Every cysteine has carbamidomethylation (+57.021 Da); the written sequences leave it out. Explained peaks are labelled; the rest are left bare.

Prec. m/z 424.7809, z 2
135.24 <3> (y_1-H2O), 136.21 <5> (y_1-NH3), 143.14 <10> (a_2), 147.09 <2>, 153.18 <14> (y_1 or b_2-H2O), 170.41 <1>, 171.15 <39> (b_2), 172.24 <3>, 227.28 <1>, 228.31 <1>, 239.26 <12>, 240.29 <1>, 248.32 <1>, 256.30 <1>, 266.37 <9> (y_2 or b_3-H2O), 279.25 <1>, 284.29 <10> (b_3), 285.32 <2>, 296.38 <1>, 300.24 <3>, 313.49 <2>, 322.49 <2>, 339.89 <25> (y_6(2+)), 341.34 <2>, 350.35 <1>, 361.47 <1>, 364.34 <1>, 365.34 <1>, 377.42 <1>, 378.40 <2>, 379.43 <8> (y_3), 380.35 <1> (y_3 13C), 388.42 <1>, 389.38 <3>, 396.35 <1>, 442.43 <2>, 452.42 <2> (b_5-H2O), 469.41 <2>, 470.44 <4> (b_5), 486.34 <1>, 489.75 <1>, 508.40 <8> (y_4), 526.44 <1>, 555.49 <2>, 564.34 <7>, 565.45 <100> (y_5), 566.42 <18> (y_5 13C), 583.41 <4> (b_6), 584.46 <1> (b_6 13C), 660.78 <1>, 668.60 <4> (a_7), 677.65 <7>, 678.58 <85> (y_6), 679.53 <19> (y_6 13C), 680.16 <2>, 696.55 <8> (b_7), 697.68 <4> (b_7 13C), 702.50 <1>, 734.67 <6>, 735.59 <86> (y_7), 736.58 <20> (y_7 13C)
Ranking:
* LGLGEIIK(+6) (confidence 99%)
Elemental formula: C33[13C]6H71N9O11
Monoisotopic mass: 847.5474 Da
Error: -0.2 ppm
Bonds covered: 7 of 7
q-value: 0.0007
From protein: Glycerol-3-phosphate dehydrogenase [NAD(+)] 2, mitochondrial (GPD2, P41911)
Position in protein: 320-327
Precursor neutral mass: 847.547 Da
Order not shown by the fragments: none

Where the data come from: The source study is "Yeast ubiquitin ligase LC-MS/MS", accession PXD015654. The sample is from Saccharomyces cerevisiae. Experimental condition: material: cells; medium: synthetic complete medium (SILAC light/heavy); time: early logarithmic phase. Digestion was done with trypsin. Acquisition: CID on LTQ Orbitrap Velos. Expect fragment mass errors of up to 0.5 m/z.